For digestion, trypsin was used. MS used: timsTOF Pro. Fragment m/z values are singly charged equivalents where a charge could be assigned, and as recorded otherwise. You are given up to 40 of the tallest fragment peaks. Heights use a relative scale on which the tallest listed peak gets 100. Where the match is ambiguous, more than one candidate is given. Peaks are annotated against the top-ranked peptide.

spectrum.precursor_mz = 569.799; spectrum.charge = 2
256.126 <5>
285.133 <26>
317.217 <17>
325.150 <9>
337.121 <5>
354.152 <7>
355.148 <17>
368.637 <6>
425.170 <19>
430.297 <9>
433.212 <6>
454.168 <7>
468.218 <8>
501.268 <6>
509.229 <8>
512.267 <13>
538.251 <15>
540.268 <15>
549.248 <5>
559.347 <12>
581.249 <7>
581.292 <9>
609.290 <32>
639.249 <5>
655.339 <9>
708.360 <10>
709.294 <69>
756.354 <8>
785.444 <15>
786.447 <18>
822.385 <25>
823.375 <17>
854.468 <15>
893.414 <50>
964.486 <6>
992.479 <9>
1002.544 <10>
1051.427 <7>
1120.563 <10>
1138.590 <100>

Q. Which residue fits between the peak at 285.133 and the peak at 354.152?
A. A gap of 69.019 fits serine (S) with dehydration, residue mass 69.021.

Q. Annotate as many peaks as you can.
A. y_3 317.217; y_4 430.297; y_5 559.347; y_7 785.444; y_8 854.468; y_9++ 501.268; b_2 285.133; b_3 354.152; b_6 709.294; b_6++ 355.148; b_7 822.385; b_8 893.414; b_9 992.479; a_9 964.486; parent 1138.590; internal PEEIA 540.268

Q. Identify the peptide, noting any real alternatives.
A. HFS[Dehydrated]PEEIAVK, 0.85

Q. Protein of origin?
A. Heat shock protein beta-6 (HSPB6, O14558), residues 82 to 91.